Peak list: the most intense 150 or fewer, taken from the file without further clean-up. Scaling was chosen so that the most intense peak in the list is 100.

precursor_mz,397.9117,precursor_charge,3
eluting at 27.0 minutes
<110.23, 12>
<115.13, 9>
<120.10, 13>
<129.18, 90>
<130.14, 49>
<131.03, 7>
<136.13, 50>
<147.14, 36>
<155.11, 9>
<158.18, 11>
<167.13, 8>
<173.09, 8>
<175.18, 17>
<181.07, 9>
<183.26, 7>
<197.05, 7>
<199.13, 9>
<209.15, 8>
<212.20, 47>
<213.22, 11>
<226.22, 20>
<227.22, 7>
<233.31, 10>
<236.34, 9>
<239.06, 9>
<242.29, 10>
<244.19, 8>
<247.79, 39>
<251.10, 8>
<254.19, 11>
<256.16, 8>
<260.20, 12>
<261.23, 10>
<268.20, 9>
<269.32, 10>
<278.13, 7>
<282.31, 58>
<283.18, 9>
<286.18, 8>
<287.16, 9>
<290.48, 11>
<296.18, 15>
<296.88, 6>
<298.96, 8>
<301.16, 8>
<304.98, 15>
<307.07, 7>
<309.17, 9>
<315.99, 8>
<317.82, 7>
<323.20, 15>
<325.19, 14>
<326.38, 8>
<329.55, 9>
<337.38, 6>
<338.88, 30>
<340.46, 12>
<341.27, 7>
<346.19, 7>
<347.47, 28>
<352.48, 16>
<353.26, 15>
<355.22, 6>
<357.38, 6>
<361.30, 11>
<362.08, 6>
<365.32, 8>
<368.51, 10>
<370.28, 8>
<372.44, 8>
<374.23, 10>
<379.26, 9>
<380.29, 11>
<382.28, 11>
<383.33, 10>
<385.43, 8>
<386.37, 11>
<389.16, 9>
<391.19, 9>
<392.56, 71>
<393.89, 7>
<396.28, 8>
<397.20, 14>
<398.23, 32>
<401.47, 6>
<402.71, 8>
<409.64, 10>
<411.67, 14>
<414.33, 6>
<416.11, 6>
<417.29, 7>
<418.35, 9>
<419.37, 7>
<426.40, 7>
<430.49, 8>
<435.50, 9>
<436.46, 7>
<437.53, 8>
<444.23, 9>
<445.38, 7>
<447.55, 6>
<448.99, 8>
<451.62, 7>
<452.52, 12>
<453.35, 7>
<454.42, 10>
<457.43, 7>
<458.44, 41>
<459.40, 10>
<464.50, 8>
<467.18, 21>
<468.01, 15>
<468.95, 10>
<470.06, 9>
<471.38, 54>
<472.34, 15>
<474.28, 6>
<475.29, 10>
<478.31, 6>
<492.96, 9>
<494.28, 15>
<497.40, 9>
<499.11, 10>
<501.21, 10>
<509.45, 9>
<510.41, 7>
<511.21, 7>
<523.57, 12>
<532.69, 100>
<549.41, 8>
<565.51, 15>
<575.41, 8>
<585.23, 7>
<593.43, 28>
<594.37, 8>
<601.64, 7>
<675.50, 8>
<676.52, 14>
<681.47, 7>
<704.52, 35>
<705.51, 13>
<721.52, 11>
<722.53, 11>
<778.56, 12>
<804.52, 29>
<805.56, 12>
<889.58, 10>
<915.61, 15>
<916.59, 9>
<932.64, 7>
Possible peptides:
  KERPPLPNLK 99%
Monoisotopic mass: 1190.7135 Da
Explained intensity: 19%
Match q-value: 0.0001
Neutral mass: 1190.713 Da
Residues the ladder does not order: E2-R3
Annotation: y9++ 532.69; y1-H2O 129.18; y4 471.38; y1 147.14; b5++ 304.98; y4 isotope 472.34; y2 260.20; b9++ or y9-H2O++ 523.57; y7 778.56; b6 721.52; b6++ 361.30; y3 374.23; b8 932.64; y6 681.47; b3 414.33

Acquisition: The digest was prepared with trypsin. Instrument = Orbitrap Fusion; fragmentation = HCD. Fragments were measured at unit resolution, so match them within 0.5 m/z.